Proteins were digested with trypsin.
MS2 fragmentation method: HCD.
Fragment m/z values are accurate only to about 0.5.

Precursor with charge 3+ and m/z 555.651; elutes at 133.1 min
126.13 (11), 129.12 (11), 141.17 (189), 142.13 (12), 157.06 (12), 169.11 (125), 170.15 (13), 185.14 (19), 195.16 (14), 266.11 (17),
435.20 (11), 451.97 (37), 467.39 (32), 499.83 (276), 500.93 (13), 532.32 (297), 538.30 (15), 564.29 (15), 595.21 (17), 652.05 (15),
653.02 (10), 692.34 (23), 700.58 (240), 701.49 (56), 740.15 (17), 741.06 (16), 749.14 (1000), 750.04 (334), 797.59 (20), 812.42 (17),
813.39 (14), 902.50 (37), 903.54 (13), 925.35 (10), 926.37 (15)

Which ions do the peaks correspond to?
141.17 a2, 169.11 b2, 451.97 y7 2+, 467.39 y12 3+, 499.83 y13 3+, 532.32 y14 3+, 692.34 y5, 700.58 y12 2+, 749.14 y13 2+, 902.50 y7, 903.54 y7 iso1

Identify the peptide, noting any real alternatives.
APPPSLAEPLKELFR
Estimated confidence: very high
Alternatives: n/a

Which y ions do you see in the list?
y5, y7, y12, y13 and y14.